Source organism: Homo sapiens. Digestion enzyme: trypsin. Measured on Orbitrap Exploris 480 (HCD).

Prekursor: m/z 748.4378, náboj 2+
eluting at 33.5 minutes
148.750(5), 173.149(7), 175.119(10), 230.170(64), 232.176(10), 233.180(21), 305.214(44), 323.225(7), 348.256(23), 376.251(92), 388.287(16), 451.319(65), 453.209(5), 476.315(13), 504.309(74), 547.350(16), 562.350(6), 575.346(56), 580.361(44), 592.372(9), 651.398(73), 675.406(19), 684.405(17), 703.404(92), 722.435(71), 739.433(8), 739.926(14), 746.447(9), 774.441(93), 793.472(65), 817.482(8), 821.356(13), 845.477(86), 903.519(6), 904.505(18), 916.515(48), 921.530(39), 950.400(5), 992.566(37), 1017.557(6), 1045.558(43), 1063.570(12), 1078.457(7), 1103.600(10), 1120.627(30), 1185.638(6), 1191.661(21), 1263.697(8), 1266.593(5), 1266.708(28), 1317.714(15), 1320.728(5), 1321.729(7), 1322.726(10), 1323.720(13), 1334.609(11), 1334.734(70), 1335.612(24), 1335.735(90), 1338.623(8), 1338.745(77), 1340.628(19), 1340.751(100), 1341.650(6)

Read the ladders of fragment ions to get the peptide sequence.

The precursor appears at m/z 748.4378 with charge 2+; its neutral mass is 1494.861 Da.

Beginning at water plus a proton (19.018), read the y ions from the C-terminus:
y1 451.319: +432.301 = K(+304.21)
y2 580.361: +129.042 = E
y3 651.398: +71.037 = A
y4 722.435: +71.037 = A
y5 793.472: +71.037 = A
y6 921.530: +128.058 = Q
y7 992.566: +71.036 = A
y8 1120.627: +128.061 = Q
MH+ minus the last y ion: 375.24 = A with the terminal +304.21

From the N-terminus, the b series, with one proton (1.007) as its origin:
b1 376.251: +375.244 = A with the terminal +304.21
b2 504.309: +128.058 = Q
b3 575.346: +71.037 = A
b4 703.404: +128.058 = Q
b5 774.441: +71.037 = A
b6 845.477: +71.036 = A
b7 916.515: +71.038 = A
b8 1045.558: +129.043 = E
(MH+ - H2O) less the final b ion: 432.30 = K(+304.21)

The peptide that matches is [TMTpro]-AQAQAAAEK[TMTpro], with a calculated mass of 1494.865 Da.

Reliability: very high
Fragment ions: b5 (774.441) | b4 (703.404) | b1 (376.251) | b6 (845.477) | b2 (504.309) | y3 (651.398) | y4 (722.435) | y5 (793.472) | y1 (451.319) | b3 (575.346) | b7 (916.515) | y2 (580.361) | tag ion (305.214) | b8 (1045.558) | y6 (921.530) | y7 (992.566) | y8 (1120.627) | a1 (348.256) | a4 (675.406) | y6-NH3 (904.505) | a3 (547.350) | parent-NH3 2+ (739.926) | a2 (476.315) | y8-NH3 (1103.600) | a5 (746.447) | a6 (817.482) | parent-H2O 2+ (739.433) | y2-H2O (562.350) | a8 (1017.557) | y6-H2O (903.519)